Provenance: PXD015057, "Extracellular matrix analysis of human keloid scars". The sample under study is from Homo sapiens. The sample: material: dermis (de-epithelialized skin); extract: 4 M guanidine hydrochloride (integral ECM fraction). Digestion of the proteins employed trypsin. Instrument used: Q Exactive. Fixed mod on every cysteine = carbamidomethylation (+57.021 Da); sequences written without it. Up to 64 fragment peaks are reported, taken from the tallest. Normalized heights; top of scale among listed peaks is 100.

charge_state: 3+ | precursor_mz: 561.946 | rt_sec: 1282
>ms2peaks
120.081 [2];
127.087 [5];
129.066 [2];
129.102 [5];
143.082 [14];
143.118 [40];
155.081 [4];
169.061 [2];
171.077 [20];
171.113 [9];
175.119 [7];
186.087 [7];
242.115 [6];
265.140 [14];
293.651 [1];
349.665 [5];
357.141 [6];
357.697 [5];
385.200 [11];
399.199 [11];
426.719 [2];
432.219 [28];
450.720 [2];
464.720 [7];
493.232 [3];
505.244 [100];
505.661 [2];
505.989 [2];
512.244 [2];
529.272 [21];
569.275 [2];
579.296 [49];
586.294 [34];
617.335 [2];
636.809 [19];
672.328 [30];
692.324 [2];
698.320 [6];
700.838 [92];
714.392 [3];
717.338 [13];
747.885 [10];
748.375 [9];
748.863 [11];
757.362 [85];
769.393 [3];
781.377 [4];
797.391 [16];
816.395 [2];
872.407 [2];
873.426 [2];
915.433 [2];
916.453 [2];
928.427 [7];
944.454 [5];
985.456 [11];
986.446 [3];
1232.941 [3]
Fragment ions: 175.119 y1 +R, 432.219 y4 +P[Oxidation]GS, 529.272 y5 +P, 265.140 y5++, 586.294 y6 +G, 293.651 y6++, 717.338 y7 +M, 873.426 y9 +GV, 944.454 y10 +A, 579.296 y12++ +GR, 636.809 y13++ +D, 672.328 y14++ +A, 700.838 y15++ +G, 757.362 y16++ +P[Oxidation], 505.244 y16+++, 171.113 b2 +GL, 512.244 y5-NH3, 692.324 y15-NH3++, 143.118 a2, 127.087 internal GP-CO, 129.066 internal GA, 143.082 internal P[Oxidation]G-CO, 155.081 internal GP, 171.077 internal P[Oxidation]G, 242.115 internal P[Oxidation]GA, 357.141 internal P[Oxidation]GAD
Peptide: GLP[Oxidation]GADGRAGVMGPP[Oxidation]GSR [0.75]
Precursor neutral mass: 1682.816 Da